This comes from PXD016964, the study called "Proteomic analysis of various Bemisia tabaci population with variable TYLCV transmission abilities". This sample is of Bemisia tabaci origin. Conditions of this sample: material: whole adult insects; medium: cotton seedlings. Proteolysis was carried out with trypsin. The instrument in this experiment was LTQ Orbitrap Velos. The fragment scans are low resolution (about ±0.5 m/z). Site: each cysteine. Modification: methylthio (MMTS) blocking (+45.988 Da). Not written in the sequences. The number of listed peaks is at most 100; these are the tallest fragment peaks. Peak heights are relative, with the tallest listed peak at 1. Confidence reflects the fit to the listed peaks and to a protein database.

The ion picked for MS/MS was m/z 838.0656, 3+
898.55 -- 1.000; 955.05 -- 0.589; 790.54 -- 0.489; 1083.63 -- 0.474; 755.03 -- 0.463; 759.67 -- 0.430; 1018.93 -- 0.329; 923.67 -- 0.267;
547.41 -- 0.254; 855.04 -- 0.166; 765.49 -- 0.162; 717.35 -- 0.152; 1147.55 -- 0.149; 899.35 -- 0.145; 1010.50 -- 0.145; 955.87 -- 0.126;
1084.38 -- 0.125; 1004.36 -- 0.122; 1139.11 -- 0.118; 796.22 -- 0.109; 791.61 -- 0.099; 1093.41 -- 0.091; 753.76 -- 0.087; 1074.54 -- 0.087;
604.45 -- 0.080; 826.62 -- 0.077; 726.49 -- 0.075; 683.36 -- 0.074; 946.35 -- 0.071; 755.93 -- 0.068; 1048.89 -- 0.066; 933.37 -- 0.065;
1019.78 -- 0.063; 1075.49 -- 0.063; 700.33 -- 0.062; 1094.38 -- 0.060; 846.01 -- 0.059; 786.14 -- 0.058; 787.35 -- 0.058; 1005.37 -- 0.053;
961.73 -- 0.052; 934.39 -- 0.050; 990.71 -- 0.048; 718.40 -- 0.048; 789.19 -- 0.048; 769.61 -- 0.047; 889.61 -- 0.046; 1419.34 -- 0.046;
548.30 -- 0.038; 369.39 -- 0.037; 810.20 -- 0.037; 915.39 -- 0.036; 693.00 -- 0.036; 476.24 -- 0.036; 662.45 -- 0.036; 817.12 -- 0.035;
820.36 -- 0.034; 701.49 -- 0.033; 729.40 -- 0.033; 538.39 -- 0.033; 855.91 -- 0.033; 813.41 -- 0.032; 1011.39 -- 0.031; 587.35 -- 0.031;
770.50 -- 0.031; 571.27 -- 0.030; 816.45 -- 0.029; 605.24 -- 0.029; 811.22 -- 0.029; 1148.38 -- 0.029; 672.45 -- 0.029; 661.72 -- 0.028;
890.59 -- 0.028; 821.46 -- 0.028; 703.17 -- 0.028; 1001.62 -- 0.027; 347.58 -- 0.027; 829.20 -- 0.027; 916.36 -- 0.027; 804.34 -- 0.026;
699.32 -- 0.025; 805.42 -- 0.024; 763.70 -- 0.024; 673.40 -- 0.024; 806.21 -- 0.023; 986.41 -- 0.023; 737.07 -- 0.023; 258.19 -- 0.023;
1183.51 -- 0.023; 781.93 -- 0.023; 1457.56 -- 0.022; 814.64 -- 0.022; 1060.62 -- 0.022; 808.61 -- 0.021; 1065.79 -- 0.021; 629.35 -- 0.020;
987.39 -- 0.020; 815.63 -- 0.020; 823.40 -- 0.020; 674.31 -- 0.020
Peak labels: {"898.55": "y16++", "955.05": "y17++", "790.54": "y14++", "1083.63": "y19++", "755.03": "y13++", "1018.93": "y18++", "547.41": "y9++", "855.04": "y15++", "765.49": "y20+++", "717.35": "b6+", "1147.55": "y20++", "1004.36": "b9+", "796.22": "y6+", "1093.41": "y9+", "1074.54": "y19-H2O++", "726.49": "y12++", "683.36": "y5+", "933.37": "b8+", "1094.38": "y9+ isotope", "1005.37": "b9+ isotope", "718.40": "b6+ isotope", "476.24": "b4+", "661.72": "y11++", "804.34": "b7+", "986.41": "b9-H2O+"}
Assignment: FAQEQLSEAGENDPTVLHELER [confident, 99%]
PTMs: none
Elemental formula: C107H166N30O40
Calculated mass: 2511.1878 Da
Backbone bonds with an ion: 13 of 21
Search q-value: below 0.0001
Taxon: Bemisia tabaci
Order not fixed by the main ion series: F1-A2, N12-D13, P14-V16, H18-R22